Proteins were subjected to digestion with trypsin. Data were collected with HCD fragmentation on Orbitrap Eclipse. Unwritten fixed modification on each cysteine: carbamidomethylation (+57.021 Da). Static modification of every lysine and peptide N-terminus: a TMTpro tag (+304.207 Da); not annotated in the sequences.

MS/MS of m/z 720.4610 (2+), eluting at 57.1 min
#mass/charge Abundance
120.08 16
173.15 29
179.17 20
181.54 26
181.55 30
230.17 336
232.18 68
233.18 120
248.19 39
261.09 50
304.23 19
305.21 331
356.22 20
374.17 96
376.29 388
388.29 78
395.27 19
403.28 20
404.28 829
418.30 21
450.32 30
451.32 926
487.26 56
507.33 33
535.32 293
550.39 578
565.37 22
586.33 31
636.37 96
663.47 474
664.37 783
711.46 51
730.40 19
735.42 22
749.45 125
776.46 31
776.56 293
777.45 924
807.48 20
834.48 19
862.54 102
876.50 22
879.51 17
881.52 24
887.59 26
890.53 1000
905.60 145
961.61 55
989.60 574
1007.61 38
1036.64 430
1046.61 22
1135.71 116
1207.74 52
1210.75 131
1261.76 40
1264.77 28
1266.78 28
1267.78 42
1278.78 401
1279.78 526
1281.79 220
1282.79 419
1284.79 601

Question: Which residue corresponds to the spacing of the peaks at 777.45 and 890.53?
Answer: The gap equals 113.08 and corresponds to leucine or isoleucine (L/I), which has a residue mass of 113.08.

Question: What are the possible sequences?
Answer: VMELLVK
Probability: 99%

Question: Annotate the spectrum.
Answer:
451.32: y_1
550.39: y_2
663.47: y_3
776.56: y_4
905.60: y_5
1036.64: y_6
404.28: b_1
535.32: b_2
664.37: b_3
777.45: b_4
890.53: b_5
989.60: b_6
887.59: y_5-H2O
376.29: a_1
507.33: a_2
636.37: a_3
749.45: a_4
862.54: a_5
961.61: a_6
711.46: parent-H2O^2
261.09: ME internal
356.22: ELL internal
374.17: MEL internal
487.26: MELL internal
305.21: intact tag

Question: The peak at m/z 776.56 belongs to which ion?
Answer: The m/z 776.56 peak is y_4, meaning the last 4 residues (LLVK), charge 1+.

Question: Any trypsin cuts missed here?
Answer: It has none.

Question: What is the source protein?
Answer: Ankyrin-2 (Ank2, Q8C8R3), residues 413 to 419.